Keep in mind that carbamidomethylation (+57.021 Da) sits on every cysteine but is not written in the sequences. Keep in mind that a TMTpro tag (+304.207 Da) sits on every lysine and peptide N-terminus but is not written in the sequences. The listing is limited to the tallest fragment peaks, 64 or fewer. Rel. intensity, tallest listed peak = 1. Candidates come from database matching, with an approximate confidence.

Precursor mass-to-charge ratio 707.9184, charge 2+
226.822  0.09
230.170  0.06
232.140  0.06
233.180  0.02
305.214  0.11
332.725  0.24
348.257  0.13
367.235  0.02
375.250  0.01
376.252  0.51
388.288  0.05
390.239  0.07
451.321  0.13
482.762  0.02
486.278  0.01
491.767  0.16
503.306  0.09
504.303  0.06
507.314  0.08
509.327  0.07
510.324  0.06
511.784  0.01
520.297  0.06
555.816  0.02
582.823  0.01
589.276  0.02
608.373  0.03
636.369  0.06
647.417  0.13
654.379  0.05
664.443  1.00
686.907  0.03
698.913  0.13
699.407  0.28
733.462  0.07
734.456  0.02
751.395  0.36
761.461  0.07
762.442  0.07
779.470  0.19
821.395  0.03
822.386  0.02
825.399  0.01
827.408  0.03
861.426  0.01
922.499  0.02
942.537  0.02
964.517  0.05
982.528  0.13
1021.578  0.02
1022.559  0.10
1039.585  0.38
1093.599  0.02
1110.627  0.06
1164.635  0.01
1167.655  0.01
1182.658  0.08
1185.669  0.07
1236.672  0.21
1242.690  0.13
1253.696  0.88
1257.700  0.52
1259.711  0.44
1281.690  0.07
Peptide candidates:
1. APYN[Deamidated]GRK	0.99
Mods: deamidation on N4 | Chemical formula: C51[13C]14H105N13[15N]4O17 | Precursor mass error: -0.2 ppm | Matched intensity: 49% | Bonds covered: 5 of 6 | Observed mass: 1413.822 Da | Order taken from the database: G5-R6
Ions assigned:
ion	m/z
cleaved tag	305.214
a1	348.257
b1	376.252
y4 2+	390.239
y1	451.321
b6 2+	482.762
y6-NH3 2+	511.784
y6 2+	520.297
PYN[Deamidated]GR internal	589.276
a3	608.373
b3	636.369
y3-NH3	647.417
y3	664.443
prec-H2O 2+	698.913
prec-NH3 2+	699.407
b4	751.395
y4-H2O	761.461
y4-NH3	762.442
y4	779.470
y5	942.537
b6	964.517
y6-NH3	1022.559
y6	1039.585

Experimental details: For digestion, trypsin was used. Acquired on Orbitrap Fusion Lumos.